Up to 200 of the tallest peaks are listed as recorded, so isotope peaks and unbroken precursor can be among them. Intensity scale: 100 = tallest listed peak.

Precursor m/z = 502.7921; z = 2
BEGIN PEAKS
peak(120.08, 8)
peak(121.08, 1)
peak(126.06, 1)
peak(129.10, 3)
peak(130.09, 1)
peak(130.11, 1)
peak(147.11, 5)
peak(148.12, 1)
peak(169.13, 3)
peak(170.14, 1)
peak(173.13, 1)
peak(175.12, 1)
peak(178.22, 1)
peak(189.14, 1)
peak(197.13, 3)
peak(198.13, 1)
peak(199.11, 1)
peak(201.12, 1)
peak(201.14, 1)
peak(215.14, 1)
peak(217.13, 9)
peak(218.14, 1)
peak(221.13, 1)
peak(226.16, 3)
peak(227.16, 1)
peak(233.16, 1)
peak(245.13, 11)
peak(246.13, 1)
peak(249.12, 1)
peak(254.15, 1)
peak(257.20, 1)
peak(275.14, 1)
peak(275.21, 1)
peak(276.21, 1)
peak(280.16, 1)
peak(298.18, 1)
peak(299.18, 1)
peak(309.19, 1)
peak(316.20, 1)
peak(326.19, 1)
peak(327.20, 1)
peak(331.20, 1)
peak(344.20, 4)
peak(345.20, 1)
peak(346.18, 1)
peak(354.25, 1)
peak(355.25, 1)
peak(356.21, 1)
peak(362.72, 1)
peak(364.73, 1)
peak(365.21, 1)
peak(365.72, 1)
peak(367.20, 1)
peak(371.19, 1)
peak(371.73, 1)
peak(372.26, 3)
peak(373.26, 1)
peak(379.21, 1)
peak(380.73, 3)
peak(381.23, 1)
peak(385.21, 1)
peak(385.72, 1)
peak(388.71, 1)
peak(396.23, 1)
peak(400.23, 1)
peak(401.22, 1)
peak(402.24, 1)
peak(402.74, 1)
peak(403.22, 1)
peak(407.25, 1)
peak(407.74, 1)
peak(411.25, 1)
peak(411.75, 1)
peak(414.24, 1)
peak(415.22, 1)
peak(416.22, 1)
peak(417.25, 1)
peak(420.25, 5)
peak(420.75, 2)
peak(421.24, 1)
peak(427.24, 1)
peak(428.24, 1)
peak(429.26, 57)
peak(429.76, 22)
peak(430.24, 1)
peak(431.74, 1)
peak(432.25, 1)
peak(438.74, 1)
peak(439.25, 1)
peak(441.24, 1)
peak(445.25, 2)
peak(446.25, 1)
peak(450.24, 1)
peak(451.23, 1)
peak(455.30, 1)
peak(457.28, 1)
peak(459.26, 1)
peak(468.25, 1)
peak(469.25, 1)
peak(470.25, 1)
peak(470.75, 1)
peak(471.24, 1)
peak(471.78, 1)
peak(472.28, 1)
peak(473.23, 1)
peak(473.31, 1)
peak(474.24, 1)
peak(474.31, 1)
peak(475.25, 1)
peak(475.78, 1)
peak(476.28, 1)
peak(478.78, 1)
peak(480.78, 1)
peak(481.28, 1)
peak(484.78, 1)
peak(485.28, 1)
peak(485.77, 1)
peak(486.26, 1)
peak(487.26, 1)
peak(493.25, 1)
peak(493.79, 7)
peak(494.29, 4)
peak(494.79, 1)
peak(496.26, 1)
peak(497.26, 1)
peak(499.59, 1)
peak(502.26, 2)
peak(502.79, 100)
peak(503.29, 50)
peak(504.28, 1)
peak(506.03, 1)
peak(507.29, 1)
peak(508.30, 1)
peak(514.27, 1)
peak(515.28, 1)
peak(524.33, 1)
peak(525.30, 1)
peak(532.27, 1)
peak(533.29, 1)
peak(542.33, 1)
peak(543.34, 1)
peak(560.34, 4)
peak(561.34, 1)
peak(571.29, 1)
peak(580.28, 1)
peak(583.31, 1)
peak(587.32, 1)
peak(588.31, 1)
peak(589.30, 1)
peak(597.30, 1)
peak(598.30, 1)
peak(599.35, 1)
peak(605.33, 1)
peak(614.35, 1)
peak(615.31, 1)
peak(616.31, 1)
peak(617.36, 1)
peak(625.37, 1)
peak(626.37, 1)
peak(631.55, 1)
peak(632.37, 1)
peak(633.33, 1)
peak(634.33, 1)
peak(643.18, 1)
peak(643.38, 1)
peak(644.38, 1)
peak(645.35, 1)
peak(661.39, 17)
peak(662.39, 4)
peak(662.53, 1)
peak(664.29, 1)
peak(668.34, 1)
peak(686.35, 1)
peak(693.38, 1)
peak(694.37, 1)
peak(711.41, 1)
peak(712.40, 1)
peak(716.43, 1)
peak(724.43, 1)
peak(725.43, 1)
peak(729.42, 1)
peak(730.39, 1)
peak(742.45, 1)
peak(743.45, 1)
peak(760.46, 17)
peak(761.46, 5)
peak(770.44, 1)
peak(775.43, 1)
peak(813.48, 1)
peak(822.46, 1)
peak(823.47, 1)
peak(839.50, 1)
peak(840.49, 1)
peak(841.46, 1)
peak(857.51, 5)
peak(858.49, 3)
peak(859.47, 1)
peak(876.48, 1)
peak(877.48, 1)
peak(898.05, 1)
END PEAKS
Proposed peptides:
#1 FPVTSTPKK (confidence 0.99)
Monoisotopic mass: 1003.5702 Da; Precursor error: -0.6 ppm; Matched intensity: 94%; Neutral mass: 1003.570 Da; Stretches of unproven order: none
Fragment annotation: [(120.08, "imm. F"), (121.08, "imm. F isotope"), (129.10, "y1-H2O"), (130.09, "y1-NH3"), (130.11, "y1-H2O isotope"), (147.11, "y1"), (148.12, "y1 isotope"), (169.13, "PV-CO internal"), (170.14, "PV-CO internal isotope"), (173.13, "VT-CO internal"), (197.13, "PV internal"), (198.13, "PV internal isotope"), (199.11, "TP internal"), (201.12, "VT internal"), (217.13, "a2"), (218.14, "a2 isotope"), (226.16, "PK internal"), (227.16, "PK internal isotope"), (245.13, "b2"), (246.13, "b2 isotope"), (257.20, "y2-H2O"), (275.21, "y2"), (276.21, "y2 isotope"), (280.16, "PVT-H2O internal"), (298.18, "PVT internal"), (299.18, "PVT internal isotope"), (309.19, "TPK-H2O internal"), (316.20, "a3"), (326.19, "b3-H2O"), (327.20, "TPK internal"), (331.20, "y6 2+"), (344.20, "b3"), (345.20, "b3 isotope"), (354.25, "y3-H2O"), (355.25, "y3-H2O isotope"), (371.73, "y7-H2O 2+"), (372.26, "y3"), (373.26, "y3 isotope"), (380.73, "y7 2+"), (381.23, "y7 2+ isotope"), (385.21, "PVTS internal"), (414.24, "STPK internal"), (417.25, "a4"), (420.25, "y8-H2O 2+"), (420.75, "y8-H2O 2+ isotope"), (427.24, "b4-H2O"), (428.24, "b4-H2O isotope"), (429.26, "y8 2+"), (429.76, "y8 2+ isotope"), (445.25, "b4"), (446.25, "b4 isotope"), (455.30, "y4-H2O"), (473.31, "y4"), (474.31, "y4 isotope"), (486.26, "PVTST internal"), (487.26, "PVTST internal isotope"), (493.79, "prec-H2O 2+"), (494.29, "prec-H2O 2+ isotope"), (494.79, "prec-H2O 2+ 2nd isotope"), (502.79, "prec 2+"), (503.29, "prec 2+ isotope"), (514.27, "b5-H2O"), (532.27, "b5"), (542.33, "y5-H2O"), (543.34, "y5-H2O isotope"), (560.34, "y5"), (561.34, "y5 isotope"), (583.31, "PVTSTP internal"), (605.33, "a6"), (615.31, "b6-H2O"), (616.31, "b6-H2O isotope"), (633.33, "b6"), (634.33, "b6 isotope"), (643.38, "y6-H2O"), (644.38, "y6-H2O isotope"), (661.39, "y6"), (662.39, "y6 isotope"), (742.45, "y7-H2O"), (743.45, "y7-H2O isotope"), (760.46, "y7"), (761.46, "y7 isotope"), (839.50, "y8-H2O"), (840.49, "y8-NH3"), (857.51, "y8")]

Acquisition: The sample: run type: standard. Ion dissociation was performed by HCD. Source: synthetic peptides.